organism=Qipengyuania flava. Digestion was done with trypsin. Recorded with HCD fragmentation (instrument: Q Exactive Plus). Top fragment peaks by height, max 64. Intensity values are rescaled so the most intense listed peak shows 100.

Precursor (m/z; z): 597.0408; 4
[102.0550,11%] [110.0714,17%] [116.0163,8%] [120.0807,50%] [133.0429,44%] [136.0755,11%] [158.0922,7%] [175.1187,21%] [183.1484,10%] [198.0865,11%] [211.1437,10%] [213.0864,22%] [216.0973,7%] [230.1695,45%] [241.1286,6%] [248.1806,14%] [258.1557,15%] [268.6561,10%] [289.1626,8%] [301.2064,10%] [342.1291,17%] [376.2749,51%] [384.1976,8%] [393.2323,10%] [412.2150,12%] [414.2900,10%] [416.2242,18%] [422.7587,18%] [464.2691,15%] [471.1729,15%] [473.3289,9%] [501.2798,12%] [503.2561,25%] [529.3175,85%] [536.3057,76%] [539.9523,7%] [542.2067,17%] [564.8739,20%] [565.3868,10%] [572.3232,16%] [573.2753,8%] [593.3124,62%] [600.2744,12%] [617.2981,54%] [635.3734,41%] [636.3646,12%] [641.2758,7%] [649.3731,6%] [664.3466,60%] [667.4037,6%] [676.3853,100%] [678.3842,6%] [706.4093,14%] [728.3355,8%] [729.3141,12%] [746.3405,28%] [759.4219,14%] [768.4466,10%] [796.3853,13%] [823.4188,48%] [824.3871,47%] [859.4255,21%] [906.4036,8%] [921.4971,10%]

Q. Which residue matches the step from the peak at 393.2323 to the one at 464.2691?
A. gap=71.0368; residue=alanine (A); residue mass=71.0371

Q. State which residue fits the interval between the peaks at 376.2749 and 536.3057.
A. Gap of 160.0308 observed, consistent with residue mass 160.0306 for cysteine (C) with carbamidomethylation.

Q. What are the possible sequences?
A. (tmt)-YAEAC(cam)PDEEAVNTAVC(cam)K(tmt) (0.99)

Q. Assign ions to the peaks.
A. 102.0550 imm(E) | 133.0429 imm(C(cam)) | 136.0755 imm(Y) | 230.1695 tag ion | 268.6561 y2^2 | 342.1291 int. PDE | 376.2749 y1 | 393.2323 b1 | 464.2691 b2 | 471.1729 int. PDEE | 536.3057 y2 | 542.2067 int. PDEEA | 593.3124 b3 | 635.3734 y3 | 641.2758 int. PDEEAV | 664.3466 b4 | 706.4093 y4 | 921.4971 y6